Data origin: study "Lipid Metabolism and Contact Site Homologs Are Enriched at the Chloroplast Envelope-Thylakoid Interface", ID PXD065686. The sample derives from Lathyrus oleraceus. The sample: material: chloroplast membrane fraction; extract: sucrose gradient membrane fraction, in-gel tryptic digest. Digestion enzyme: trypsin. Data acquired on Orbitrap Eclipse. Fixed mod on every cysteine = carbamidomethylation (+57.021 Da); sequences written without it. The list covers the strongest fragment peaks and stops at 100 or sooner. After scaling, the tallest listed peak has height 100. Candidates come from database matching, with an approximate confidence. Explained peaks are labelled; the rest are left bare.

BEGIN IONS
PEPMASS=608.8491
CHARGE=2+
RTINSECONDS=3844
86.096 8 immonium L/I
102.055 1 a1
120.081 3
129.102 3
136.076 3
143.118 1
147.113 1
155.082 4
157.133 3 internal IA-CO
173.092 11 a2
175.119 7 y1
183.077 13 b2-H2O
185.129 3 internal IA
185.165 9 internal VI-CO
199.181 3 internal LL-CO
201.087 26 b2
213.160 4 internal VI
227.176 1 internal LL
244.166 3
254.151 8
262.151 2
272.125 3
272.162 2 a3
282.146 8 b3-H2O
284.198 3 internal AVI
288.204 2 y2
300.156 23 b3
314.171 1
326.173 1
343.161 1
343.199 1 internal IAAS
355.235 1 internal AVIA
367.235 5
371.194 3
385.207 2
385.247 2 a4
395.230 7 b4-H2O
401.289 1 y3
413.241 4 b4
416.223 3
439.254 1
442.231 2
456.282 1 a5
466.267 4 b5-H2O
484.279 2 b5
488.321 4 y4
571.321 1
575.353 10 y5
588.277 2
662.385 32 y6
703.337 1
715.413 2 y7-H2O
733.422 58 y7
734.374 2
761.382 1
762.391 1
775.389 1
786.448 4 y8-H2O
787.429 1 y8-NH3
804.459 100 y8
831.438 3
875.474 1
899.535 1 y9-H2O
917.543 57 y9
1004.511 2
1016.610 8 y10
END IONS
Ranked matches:
- EAVIAASSSLLR | 99%
Mods: none
Molecular formula: C52H93N15O18
Error: +1.1 ppm
Backbone bonds with an ion: 10 of 11
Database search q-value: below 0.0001
Protein match: Protease Do-like 2 (KIW84_064570, A0A9D4WAK3)
Organism: Pisum sativum
Observed mass: 1215.684 Da